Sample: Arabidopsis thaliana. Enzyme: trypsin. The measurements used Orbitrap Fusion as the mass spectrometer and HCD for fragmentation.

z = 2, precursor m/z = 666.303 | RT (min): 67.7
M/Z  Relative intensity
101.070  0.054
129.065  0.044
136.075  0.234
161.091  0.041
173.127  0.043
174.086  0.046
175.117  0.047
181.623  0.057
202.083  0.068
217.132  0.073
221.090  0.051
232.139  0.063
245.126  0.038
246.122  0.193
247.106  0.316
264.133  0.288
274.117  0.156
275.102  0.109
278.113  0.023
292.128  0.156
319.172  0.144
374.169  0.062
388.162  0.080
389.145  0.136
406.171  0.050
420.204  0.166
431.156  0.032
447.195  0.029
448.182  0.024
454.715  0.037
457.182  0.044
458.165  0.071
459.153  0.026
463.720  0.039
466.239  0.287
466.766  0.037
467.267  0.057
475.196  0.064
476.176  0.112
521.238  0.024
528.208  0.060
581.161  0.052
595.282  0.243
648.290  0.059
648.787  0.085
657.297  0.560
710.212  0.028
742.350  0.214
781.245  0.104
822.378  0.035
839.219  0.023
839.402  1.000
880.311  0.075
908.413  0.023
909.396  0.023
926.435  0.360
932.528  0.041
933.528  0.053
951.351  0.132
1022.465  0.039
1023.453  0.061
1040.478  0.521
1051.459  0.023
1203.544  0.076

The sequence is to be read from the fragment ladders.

Charge 2+ and m/z 666.303 put the neutral mass of the precursor at 1330.591 Da.

y ladder (C-terminus first), start = water + proton (19.018):
y1 175.117: +156.099 = R
y2 232.139: +57.022 = G
y3 319.172: +87.033 = S
y4 466.239: +147.067 = F
y5 595.282: +129.043 = E
y6 742.350: +147.068 = F
y7 839.402: +97.052 = P
y8 926.435: +87.033 = S
y9 1040.478: +114.043 = N
y10 1203.544: +163.066 = Y
Step from the last y ion to MH+: 128.05 = Q

b-ion ladder, read starting at the N-terminus, from a single proton (1.007):
b2 292.128: +291.121 = maybe Q + Y; order not shown
b3 406.171: +114.043 = N

So the match is QYNSPFEFSGR, and its mass works out to 1330.594 Da.

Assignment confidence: 99%
Explained peaks: 101.070 [a1+], 136.075 [imm Y], 174.086 [int. NS-CO], 175.117 [y1+], 202.083 [int. NS], 217.132 [int. PF-CO], 232.139 [y2+], 245.126 [int. PF], 264.133 [a2+], 274.117 [b2-H2O+], 275.102 [b2-NH3+], 278.113 [int. YN], 292.128 [b2+], 319.172 [y3+], 374.169 [int. PFE], 388.162 [b3-H2O+], 389.145 [b3-NH3+], 406.171 [b3+], 420.204 [y7++], 454.715 [y8-H2O++], 463.720 [y8++], 466.239 [y4+], 475.196 [b4-H2O+], 476.176 [b4-NH3+], 521.238 [int. PFEF], 595.282 [y5+], 657.297 [precursor-H2O++], 742.350 [y6+], 822.378 [y7-NH3+], 839.402 [y7+], 926.435 [y8+], 1022.465 [y9-H2O+], 1023.453 [y9-NH3+], 1040.478 [y9+], 1203.544 [y10+]